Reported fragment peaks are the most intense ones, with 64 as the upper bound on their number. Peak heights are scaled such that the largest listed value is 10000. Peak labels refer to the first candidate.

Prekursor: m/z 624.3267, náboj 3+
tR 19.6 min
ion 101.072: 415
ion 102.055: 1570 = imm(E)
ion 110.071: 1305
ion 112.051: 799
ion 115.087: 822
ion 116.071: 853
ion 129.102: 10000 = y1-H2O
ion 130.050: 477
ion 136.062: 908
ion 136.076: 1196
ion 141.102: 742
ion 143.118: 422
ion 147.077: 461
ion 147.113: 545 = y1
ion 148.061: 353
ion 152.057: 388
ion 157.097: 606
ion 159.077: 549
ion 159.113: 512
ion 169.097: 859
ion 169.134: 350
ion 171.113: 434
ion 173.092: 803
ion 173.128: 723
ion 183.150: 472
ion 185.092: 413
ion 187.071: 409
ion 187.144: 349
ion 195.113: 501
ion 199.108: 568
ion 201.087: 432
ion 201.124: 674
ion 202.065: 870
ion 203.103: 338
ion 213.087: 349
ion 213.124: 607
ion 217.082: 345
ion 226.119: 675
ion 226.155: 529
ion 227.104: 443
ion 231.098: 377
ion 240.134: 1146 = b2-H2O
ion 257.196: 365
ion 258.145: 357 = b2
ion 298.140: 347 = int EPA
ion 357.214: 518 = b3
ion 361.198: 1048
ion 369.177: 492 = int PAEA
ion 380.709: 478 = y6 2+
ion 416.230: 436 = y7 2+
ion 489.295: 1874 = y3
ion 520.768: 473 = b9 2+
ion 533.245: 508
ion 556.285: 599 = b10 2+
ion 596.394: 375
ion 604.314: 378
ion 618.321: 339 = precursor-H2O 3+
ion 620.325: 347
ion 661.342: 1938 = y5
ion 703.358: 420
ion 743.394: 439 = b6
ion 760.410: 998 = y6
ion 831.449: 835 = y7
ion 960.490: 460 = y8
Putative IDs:
#1 KEVKEEPAEAVGDWRK [99%]
Modified residues: none; Theoretical neutral mass: 1869.9585 Da; Explained intensity: 48%; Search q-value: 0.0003; Protein: Troponin I (B9VJM2); Residues: 141-156; Neutral mass: 1869.958 Da

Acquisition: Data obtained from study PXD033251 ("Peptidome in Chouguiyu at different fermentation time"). The material is from Siniperca chuatsi. Recorded for this sample: material: fermented fish (Chouguiyu); treatment: spontaneous fermentation; time: 8 days fermentation; extract: peptide extract (0.01 M HCl, ethanol deproteinised). No protease digestion was performed before the peptides were measured. Instrument: Q Exactive HF (fragmentation by HCD).